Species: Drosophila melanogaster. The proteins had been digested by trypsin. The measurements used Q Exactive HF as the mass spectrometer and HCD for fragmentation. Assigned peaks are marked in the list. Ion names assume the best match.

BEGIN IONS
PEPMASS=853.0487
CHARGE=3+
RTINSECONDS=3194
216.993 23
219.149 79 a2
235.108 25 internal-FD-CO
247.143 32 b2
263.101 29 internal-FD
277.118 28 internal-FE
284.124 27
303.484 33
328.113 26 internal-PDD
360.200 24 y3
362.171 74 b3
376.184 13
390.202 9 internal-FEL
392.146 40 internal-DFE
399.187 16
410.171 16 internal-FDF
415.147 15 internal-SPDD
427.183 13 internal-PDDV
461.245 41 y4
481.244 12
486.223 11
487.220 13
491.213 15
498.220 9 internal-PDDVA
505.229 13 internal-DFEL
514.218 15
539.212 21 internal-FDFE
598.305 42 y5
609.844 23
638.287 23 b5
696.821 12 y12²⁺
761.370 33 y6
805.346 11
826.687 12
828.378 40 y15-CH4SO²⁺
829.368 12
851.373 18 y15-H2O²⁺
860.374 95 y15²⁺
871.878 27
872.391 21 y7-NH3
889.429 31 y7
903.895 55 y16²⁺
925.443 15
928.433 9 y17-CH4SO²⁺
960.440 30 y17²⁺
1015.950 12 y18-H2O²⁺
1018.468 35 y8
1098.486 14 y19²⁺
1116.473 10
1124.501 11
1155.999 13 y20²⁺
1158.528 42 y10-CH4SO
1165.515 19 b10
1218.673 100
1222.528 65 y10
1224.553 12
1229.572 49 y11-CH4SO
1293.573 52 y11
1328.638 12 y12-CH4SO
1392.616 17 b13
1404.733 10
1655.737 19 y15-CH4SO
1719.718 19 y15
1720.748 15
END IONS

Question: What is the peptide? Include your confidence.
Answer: VFDFELSPDDVAGM(ox)EQYHTGQR (prob. 99%)

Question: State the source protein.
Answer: LD24696p (Ar4, Q7JVH6), residues 271 to 292.